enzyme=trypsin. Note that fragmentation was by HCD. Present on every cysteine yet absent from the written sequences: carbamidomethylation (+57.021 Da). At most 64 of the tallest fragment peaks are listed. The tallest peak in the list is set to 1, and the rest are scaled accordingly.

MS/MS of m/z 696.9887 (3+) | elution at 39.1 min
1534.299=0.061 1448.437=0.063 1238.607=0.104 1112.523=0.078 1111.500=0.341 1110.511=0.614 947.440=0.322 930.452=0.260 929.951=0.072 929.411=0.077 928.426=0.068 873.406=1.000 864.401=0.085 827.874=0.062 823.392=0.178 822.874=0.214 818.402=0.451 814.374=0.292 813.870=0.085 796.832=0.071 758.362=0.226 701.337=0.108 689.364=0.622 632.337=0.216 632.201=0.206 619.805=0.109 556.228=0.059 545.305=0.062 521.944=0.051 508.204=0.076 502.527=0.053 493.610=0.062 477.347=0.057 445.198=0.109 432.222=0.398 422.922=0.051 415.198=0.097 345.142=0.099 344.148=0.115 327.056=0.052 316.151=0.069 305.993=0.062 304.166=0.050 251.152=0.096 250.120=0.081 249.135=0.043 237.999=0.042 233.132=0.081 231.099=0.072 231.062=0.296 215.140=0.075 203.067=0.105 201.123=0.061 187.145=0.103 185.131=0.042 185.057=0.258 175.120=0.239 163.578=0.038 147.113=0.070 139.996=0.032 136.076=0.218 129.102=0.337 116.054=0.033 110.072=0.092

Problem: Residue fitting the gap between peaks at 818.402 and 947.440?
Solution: The residue matching the gap of 129.038 is glutamate (E), residue mass 129.043.

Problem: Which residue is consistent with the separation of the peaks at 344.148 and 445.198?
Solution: The distance between the peaks is 101.050, which fits the residue mass of threonine (T), 101.048.

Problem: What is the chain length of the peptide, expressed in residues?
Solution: 17 residues.

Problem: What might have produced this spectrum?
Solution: {"DDITENYKYEEGSLQER": "99%"}

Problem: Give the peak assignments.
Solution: 175.120 y1; 304.166 y2; 432.222 y3; 545.305 y4; 632.337 y5; 689.364 y6; 818.402 y7; 947.440 y8; 1110.511 y9; 1238.607 y10; 619.805 y10 2+; 701.337 y11 2+; 758.362 y12 2+; 822.874 y13 2+; 873.406 y14 2+; 929.951 y15 2+; 231.062 b2; 344.148 b3; 445.198 b4; 415.198 y3-NH3; 813.870 y13-H2O 2+; 814.374 y13-NH3 2+; 864.401 y14-H2O 2+; 556.228 b5-H2O; 203.067 a2; 316.151 a3; 187.145 internal IT-CO; 201.123 internal SL; 215.140 internal IT; 231.099 internal TE; 345.142 internal TEN; 508.204 internal TENY; 136.076 Y immonium

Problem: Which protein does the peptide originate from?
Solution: Protein-glutamine gamma-glutamyltransferase 5 (TGM5, O43548), residues 438 to 454.